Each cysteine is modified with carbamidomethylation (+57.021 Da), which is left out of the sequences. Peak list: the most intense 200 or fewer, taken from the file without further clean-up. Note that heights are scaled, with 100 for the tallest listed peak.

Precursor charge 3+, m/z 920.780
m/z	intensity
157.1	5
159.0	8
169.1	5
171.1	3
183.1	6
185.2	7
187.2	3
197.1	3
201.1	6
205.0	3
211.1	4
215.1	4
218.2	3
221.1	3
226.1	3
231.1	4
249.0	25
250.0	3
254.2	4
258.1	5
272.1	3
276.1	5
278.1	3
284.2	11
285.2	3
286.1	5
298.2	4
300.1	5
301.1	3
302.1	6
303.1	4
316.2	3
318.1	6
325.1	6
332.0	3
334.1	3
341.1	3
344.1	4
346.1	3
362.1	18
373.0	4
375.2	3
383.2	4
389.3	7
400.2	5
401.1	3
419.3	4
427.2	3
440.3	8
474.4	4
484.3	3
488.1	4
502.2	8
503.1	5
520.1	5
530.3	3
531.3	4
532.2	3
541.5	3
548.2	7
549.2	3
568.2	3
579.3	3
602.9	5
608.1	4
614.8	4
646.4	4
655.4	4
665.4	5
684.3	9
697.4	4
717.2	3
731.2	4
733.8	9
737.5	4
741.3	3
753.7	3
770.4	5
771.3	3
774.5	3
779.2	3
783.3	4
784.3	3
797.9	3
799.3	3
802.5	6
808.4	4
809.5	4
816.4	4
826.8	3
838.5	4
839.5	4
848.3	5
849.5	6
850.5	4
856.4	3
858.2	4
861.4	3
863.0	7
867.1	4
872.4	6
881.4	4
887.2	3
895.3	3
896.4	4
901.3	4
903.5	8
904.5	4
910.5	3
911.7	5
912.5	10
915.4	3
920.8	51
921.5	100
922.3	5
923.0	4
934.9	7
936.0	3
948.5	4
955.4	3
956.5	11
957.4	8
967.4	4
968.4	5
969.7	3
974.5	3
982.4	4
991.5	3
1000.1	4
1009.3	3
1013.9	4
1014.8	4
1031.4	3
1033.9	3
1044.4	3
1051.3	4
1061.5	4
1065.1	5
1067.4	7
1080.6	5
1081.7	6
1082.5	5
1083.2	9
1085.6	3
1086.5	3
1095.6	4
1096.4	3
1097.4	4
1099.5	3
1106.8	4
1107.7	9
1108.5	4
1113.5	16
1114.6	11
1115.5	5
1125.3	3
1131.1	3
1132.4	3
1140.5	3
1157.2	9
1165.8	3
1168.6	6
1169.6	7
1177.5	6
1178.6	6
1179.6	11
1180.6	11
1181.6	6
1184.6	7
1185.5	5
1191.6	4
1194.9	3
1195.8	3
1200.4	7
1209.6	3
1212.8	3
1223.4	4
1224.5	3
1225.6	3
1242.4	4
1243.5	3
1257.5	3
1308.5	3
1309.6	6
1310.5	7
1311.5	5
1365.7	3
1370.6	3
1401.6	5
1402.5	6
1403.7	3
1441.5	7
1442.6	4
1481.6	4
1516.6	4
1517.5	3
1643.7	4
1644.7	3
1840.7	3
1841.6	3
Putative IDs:
1. M[+15.9949]TLWWDAPLNDGCAPITHYIIEK: very high, 99%
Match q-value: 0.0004; Organism: Homo sapiens
Fragment matches:
imm. W: 159.0
b2-H2O: 231.1
b2: 249.0
y2-H2O: 258.1
y2: 276.1
a3: 334.1
b3-H2O: 344.1
b3: 362.1
y3: 389.3
y4-H2O: 484.3
y4: 502.2
b4: 548.2
b4 isotope: 549.2
y5: 665.4
y7: 903.5
y7 isotope: 904.5
y17^2+: 956.5
y9-H2O: 1095.6
y9-H2O isotope: 1096.4
y9: 1113.5
y9 isotope: 1114.6
y10: 1184.6
y10 isotope: 1185.5
y12: 1401.6

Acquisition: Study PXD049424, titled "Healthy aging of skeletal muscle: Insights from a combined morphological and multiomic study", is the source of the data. The sample analysed here came from Homo sapiens. Cryosections lysed in SDS buffer with sonication, reduced (TCEP), alkylated (IAA), S-Trap trypsin digestion; nano-LC C18 120 min gradient, DIA acquisition on Orbitrap with iRT standards; MaxQuant library-based LFQ. The sample: material: skeletal muscle biopsy; clinical group: healthy (no neuromuscular disorder); extract: whole tissue protein lysate, tryptic digest. Digestion protease: trypsin. Instrument used: Orbitrap Fusion Lumos. Fragmentation used: HCD. Low-resolution MS/MS; allow 0.5 m/z on fragment masses.